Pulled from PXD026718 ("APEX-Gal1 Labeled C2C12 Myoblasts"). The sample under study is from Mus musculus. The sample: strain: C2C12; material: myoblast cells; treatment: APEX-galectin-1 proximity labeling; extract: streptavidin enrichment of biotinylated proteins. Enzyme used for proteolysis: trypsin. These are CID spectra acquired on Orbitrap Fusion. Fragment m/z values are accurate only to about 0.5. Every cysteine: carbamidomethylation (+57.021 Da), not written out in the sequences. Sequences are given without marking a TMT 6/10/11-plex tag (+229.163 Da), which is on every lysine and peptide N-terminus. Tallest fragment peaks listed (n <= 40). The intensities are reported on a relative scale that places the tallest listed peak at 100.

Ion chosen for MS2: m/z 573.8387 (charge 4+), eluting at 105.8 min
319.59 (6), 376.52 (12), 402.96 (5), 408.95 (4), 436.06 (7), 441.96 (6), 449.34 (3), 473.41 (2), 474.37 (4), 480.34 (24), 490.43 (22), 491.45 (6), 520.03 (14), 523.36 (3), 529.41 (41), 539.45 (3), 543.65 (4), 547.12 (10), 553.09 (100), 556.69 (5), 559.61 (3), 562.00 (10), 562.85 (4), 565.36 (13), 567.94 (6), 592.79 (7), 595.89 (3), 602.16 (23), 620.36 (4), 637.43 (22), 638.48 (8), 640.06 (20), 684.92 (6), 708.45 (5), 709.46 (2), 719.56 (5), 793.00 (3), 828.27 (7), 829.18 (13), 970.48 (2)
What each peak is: y1+ at 376.52, y2-NH3+ at 473.41, b9+++ at 480.34, y2+ at 490.43, y2+ isotope at 491.45, b10+++ at 529.41, b11+++ at 553.09, a1+ at 559.61, b6++ at 562.00, b12+++ at 602.16, y3+ at 637.43, y3+ isotope at 638.48, b13+++ at 640.06, y4+ at 708.45, y4+ isotope at 709.46, b9++ at 719.56, b10++ at 793.00, y6+ at 970.48
Peptide matches:
#1 KPISTHTVDFAFNK - near certain
Chemical formula: C98[13C]12H173N22[15N]3O27 | Calculated monoisotopic mass: 2291.3246 Da | Precursor mass error: +0.5 ppm | Intensity explained: 70% | Bond coverage: 7 of 13 | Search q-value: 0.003 | Protein match: Integrin beta-5 (Itgb5, O70309) | Location: 776-789